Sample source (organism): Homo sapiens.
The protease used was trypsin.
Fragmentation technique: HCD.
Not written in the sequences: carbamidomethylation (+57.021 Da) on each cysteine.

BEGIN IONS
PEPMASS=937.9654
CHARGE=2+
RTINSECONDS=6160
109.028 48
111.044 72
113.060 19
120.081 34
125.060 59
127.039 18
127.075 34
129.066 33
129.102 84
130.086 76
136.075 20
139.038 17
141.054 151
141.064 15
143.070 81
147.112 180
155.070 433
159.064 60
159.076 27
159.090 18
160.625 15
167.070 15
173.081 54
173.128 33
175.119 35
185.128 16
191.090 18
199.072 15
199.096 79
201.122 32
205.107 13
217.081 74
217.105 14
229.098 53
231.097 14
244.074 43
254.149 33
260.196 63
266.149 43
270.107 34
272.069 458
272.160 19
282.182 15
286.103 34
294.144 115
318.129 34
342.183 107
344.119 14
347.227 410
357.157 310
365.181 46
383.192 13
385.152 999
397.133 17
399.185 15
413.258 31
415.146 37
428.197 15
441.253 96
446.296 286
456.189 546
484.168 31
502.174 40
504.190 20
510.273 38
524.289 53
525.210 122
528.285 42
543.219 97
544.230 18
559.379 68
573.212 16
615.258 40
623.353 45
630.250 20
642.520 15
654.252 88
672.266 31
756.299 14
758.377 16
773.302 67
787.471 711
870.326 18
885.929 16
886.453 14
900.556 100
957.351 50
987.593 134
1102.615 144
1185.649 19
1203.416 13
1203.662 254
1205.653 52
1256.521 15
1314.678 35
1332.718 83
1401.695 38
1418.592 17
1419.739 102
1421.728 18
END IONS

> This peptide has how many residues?
A total of 17 residues.

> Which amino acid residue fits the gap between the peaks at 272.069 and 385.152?
Measured gap 113.083 versus residue mass 113.084: a match to leucine or isoleucine (L/I).

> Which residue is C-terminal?
K (lysine).

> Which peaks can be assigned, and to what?
147.11 -> y1, 260.20 -> y2, 347.23 -> y3, 446.30 -> y4, 559.38 -> y5, 787.47 -> y7, 900.56 -> y8, 987.59 -> y9, 1102.62 -> y10, 1203.66 -> y11, 1419.74 -> y13, 272.07 -> b2, 385.15 -> b3, 456.19 -> b4, 543.22 -> b5, 672.27 -> b6, 129.10 -> y1-H2O, 130.09 -> y1-NH3, 1185.65 -> y11-H2O, 525.21 -> b5-H2O, 654.25 -> b6-H2O, 870.33 -> b8-H2O, 957.35 -> b9-H2O, 244.07 -> a2, 357.16 -> a3, 428.20 -> a4, 141.06 -> internal-AS-H2O, 159.08 -> internal-AS, 173.13 -> internal-SL-CO, 185.13 -> internal-IA, 199.07 -> internal-SE-H2O, 201.12 -> internal-SL, 217.08 -> internal-SE, 229.10 -> internal-PM, 231.10 -> internal-ET, 254.15 -> internal-IAS-H2O, 272.16 -> internal-IAS, 318.13 -> internal-SET, 342.18 -> internal-LPM, 441.25 -> internal-PMIV, 528.29 -> internal-PMIVS

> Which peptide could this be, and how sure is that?
[Gln->pyro-Glu]-QCIASETDSLPMIVSIK - 99%

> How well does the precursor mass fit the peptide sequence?
Calc. m/z 937.9655, error -0.2 ppm.

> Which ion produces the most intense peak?
m/z 385.152 is labelled b3, which refers to the first 3 residues (QCI), charge 1+.

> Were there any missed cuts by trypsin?
None.